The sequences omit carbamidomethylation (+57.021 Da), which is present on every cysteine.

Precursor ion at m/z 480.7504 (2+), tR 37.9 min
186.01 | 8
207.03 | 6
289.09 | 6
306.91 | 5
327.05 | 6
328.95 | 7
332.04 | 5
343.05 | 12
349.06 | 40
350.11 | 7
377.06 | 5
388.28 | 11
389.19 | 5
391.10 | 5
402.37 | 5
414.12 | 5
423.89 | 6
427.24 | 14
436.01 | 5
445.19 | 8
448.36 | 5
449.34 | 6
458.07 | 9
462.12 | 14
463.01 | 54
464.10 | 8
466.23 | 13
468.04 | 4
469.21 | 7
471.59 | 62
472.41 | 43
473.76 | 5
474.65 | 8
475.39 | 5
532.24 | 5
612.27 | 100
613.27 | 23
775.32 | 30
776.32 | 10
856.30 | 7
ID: NAM[+31.9898]PLLNR - very likely, 90%
Modifications: dioxidation on M3
Formula: C39H69N13O13S
Theoretical neutral mass: 959.4859 Da
Protein match: NAD-dependent malic enzyme (maeA, Q8XAS9)
Residues: 252-259
Taxon: Escherichia coli
Fragment annotation: 612.27 [y5] | 471.59 [parent-H2O++] | 349.06 [b3] | 775.32 [y6] | 613.27 [y5 M+1] | 388.28 [y6++] | 776.32 [y6 M+1] | 186.01 [b2] | 350.11 [b3 M+1] | 423.89 [y7++] | 289.09 [y2] | 402.37 [y3] | 332.04 [b3-NH3]

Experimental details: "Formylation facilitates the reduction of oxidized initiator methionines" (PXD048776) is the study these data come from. Organism(s): Escherichia coli. Recorded for this sample: method: C18 nanoLC, Orbitrap Fusion Lumos, positive mode, DDA CID. Enzyme: trypsin. The spectra were recorded with CID fragmentation. Fragment tolerance: 0.5 m/z.